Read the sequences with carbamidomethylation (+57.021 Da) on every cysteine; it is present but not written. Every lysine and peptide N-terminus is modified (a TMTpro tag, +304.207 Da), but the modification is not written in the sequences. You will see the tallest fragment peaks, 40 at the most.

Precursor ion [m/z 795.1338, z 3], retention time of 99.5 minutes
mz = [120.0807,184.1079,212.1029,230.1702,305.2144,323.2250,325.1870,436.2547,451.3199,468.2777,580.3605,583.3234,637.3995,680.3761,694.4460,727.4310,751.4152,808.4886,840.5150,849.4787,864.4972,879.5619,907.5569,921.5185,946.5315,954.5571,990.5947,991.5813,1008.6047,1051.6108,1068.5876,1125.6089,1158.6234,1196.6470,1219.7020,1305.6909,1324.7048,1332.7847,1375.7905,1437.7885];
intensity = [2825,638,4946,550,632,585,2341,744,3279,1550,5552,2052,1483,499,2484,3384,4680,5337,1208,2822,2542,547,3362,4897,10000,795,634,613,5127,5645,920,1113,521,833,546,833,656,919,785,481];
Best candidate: YILNVTPNLPNLFEK
Estimated confidence: confident, 99%
Other candidates: none in contention
PTMs: only the fixed ones
Chemical formula: C100[13C]14H181N21[15N]4O29
Calculated mass: 2382.3808 Da
Intensity explained: 59%
Bonds covered: 12 of 14
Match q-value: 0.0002
Annotation:
m/z 1051.61: y6
m/z 580.36: y2
m/z 808.49: b4
m/z 1008.60: b6
m/z 212.10: internal PN
m/z 727.43: y3
m/z 907.56: b5
m/z 451.32: y1
m/z 120.08: Imm-F
m/z 694.45: b3
m/z 325.19: internal PNL
m/z 468.28: b1
m/z 840.52: y4
m/z 1332.78: b9
m/z 954.56: y5
m/z 1375.79: y9
m/z 184.11: internal PN-CO
m/z 990.59: b6-H2O
m/z 305.21: intact tag
m/z 991.58: b6-NH3
m/z 879.56: a5
m/z 1219.70: b8
Probably mixed in: MFPALGFGAQLPPDWK [z=3] - b2 583.32, y2 637.40, b3 680.38, b4 751.42, y4 849.48, b5 864.50, b6 921.52, y5 946.53, b7 1068.59, b8 1125.61, b9 1196.65, b10 1324.70, b11 1437.79

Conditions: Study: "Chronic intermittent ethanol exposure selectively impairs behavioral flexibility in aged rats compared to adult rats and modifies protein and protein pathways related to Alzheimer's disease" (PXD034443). The sample material stems from Rattus norvegicus. The proteins had been digested by trypsin. MS used: Q Exactive HF.